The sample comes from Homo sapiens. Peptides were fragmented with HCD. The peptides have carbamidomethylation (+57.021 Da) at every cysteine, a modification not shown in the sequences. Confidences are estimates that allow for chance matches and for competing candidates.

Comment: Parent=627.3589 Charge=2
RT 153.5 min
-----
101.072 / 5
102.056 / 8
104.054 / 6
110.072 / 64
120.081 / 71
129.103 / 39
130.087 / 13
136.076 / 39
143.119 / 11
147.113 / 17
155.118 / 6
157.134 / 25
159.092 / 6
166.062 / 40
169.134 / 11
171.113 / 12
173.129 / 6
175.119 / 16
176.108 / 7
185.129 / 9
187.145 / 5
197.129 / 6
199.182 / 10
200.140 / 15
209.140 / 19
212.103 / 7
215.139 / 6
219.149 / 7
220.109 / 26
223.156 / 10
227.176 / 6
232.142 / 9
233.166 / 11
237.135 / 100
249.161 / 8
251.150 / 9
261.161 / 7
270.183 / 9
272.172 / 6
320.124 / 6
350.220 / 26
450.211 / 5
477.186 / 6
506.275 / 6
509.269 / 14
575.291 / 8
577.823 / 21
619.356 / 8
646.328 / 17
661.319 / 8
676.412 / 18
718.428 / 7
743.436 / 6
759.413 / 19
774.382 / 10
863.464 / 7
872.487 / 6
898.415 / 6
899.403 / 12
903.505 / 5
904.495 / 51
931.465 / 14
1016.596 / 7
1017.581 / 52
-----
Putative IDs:
1. VHIGQ[Deamidated]VIMSIR (99%)
PTMs: deamidation on Q5; Elemental formula: C55H96N16O15S; Precursor mass error: +5.6 ppm; Share of listed intensity explained: 36%; Bonds covered: 7 of 10; Stretches of unproven order: G4-Q5, M8-I10
Assigned peaks:
-----
101.072 / 5 ?
102.056 / 8 ?
104.054 / 6 immonium M
110.072 / 64 immonium H
120.081 / 71 ?
129.103 / 39 ?
130.087 / 13 ?
136.076 / 39 ?
143.119 / 11 ?
147.113 / 17 ?
155.118 / 6 ?
157.134 / 25 ?
159.092 / 6 ?
166.062 / 40 ?
169.134 / 11 ?
171.113 / 12 ?
173.129 / 6 ?
175.119 / 16 y1
176.108 / 7 ?
185.129 / 9 ?
187.145 / 5 ?
197.129 / 6 ?
199.182 / 10 ?
200.140 / 15 ?
209.140 / 19 a2
212.103 / 7 ?
215.139 / 6 ?
219.149 / 7 ?
220.109 / 26 ?
223.156 / 10 ?
227.176 / 6 ?
232.142 / 9 ?
233.166 / 11 ?
237.135 / 100 b2
249.161 / 8 ?
251.150 / 9 ?
261.161 / 7 ?
270.183 / 9 ?
272.172 / 6 ?
320.124 / 6 ?
350.220 / 26 b3
450.211 / 5 ?
477.186 / 6 ?
506.275 / 6 y4
509.269 / 14 ?
575.291 / 8 ?
577.823 / 21 y10²⁺
619.356 / 8 y5
646.328 / 17 ?
661.319 / 8 ?
676.412 / 18 ?
718.428 / 7 y6
743.436 / 6 ?
759.413 / 19 ?
774.382 / 10 ?
863.464 / 7 ?
872.487 / 6 ?
898.415 / 6 ?
899.403 / 12 ?
903.505 / 5 ?
904.495 / 51 y8
931.465 / 14 ?
1016.596 / 7 ?
1017.581 / 52 y9
-----